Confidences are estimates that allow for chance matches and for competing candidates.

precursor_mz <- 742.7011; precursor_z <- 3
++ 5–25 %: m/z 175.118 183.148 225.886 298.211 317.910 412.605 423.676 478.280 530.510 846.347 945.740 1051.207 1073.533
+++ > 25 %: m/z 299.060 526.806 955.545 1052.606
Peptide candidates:
1. QTDEATEAAADAPPLATPLSTR (confidence 60%)
Fragment assignments:
175.118: y1
955.545: y9
478.280: y9++
1052.606: y10
526.806: y10++
846.347: b8

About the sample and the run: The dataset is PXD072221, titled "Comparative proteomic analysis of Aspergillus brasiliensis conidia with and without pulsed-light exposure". The sample was taken from Aspergillus brasiliensis CBS 101740. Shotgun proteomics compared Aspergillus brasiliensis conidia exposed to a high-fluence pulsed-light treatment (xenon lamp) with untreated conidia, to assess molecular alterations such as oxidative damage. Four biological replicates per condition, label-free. The sample: strain: CBS 101740; material: conidia; treatment: pulsed light; dose: 1.24 J/cm2. Digested with trypsin. Instrument | Q Exactive HF.